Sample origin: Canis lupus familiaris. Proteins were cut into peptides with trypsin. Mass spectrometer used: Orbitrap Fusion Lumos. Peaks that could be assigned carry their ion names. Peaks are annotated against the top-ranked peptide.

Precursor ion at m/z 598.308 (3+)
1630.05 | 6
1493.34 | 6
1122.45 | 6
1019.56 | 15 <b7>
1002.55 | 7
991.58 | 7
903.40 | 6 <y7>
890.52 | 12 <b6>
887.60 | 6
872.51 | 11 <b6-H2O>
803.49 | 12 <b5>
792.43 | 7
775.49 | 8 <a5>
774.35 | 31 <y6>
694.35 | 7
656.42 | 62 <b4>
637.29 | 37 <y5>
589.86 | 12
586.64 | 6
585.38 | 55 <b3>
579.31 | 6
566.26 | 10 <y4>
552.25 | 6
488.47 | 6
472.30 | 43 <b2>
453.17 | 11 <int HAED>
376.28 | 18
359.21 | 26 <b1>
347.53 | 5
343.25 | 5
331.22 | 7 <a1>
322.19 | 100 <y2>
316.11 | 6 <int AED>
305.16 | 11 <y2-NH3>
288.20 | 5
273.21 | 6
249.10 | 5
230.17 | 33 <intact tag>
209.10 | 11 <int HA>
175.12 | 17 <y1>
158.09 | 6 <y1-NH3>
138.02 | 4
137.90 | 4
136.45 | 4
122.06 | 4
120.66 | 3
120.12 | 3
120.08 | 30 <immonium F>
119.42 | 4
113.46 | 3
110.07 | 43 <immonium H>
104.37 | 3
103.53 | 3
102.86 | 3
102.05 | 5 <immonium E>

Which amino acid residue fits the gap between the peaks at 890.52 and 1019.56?
The observed gap, 129.04, agrees with the residue mass of glutamate (E), 129.04.

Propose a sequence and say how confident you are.
[+229.1629]-EIIAFSEHAEDFR
Reliability: 0.99